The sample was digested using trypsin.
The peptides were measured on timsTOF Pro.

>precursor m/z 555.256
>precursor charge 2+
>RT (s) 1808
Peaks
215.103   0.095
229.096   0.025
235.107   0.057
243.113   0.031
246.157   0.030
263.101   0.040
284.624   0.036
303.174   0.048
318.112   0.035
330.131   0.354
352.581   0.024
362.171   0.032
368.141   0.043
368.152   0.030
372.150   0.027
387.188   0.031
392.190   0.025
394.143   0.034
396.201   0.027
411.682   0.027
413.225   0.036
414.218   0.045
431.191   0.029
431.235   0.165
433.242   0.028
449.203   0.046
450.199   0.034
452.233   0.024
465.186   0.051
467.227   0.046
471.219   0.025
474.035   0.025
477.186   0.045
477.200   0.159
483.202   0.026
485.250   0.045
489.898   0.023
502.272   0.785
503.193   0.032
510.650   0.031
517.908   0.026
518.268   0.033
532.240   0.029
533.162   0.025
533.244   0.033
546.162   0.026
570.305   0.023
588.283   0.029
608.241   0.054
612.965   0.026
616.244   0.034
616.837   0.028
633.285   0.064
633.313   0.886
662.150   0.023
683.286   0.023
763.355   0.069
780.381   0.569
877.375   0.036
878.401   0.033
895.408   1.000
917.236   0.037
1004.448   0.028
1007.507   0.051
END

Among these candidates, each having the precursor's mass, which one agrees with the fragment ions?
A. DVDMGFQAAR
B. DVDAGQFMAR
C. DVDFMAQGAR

It's C: DVDFMAQGAR.

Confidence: very strong, 99%
What each peak is:
* 246.157 = y2
* 303.174 = y3
* 431.235 = y4
* 502.272 = y5
* 633.313 = y6
* 780.381 = y7
* 895.408 = y8
* 215.103 = b2
* 330.131 = b3
* 477.200 = b4
* 608.241 = b5
* 413.225 = y4-H2O
* 485.250 = y5-NH3
* 763.355 = y7-NH3
* 449.203 = a4
* 235.107 = internal-DF-CO
* 263.101 = internal-DF
* 362.171 = internal-VDF
* 394.143 = internal-DFM